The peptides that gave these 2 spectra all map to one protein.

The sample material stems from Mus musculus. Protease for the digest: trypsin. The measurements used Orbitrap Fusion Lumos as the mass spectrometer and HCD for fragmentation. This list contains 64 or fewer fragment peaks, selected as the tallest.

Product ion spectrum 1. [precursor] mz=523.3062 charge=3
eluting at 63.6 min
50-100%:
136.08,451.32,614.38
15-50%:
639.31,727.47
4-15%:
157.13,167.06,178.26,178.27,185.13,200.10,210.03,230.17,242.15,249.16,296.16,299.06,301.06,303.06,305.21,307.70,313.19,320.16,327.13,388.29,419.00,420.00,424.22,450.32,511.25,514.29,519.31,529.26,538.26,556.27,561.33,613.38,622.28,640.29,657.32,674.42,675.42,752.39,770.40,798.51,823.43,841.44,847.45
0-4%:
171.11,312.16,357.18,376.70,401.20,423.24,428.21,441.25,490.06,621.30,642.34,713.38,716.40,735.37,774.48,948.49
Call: QALQDTLALYK(tmtpro)
Confidence: 99%
Other possibilities: none
Fragment matches: 136.08 = Imm-Y, 157.13 = int. AL-28, 185.13 = int. AL, 200.10 = b2, 242.15 = int. LQ, 296.16 = b3-17, 305.21 = intact tag, 307.70 = y2^2, 313.19 = b3, 357.18 = int. LQD, 401.20 = int. DTLA, 423.24 = b4-18, 424.22 = b4-17, 428.21 = int. ALQD, 441.25 = b4, 451.32 = y1, 538.26 = b5-18, 556.27 = b5, 614.38 = y2, 639.31 = b6-18, 640.29 = b6-17, 657.32 = b6, 727.47 = y3, 752.39 = b7-18, 770.40 = b7, 798.51 = y4, 823.43 = b8-18, 841.44 = b8

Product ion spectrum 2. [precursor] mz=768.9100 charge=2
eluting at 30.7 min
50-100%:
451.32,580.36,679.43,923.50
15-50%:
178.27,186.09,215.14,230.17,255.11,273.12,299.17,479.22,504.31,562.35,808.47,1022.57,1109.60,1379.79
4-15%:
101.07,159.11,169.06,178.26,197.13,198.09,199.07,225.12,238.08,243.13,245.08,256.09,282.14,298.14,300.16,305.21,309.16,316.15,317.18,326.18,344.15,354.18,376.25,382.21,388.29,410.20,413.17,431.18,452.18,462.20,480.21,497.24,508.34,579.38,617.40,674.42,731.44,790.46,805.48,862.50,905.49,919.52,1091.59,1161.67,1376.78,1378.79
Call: EIGQSVDEVEK(tmtpro)
Confidence: 99%
Other possibilities: none
Fragment matches: 101.07 = Imm-Q, 186.09 = int. GQ, 215.14 = a2, 225.12 = b2-18, 243.13 = b2, 245.08 = int. DE, 255.11 = int. GQS-18, 273.12 = int. GQS, 282.14 = b3-18, 299.17 = int. IGQ, 300.16 = b3, 305.21 = intact tag, 344.15 = int. VDE, 410.20 = b4-18, 431.18 = int. SVDE, 451.32 = y1, 497.24 = b5-18, 562.35 = y2-18, 580.36 = y2, 679.43 = y3, 790.46 = y4-18, 808.47 = y4, 905.49 = y5-18, 923.50 = y5, 1022.57 = y6, 1091.59 = y7-18, 1109.60 = y7

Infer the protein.
Spectrin beta chain, non-erythrocytic 1 (Sptbn1, Q62261).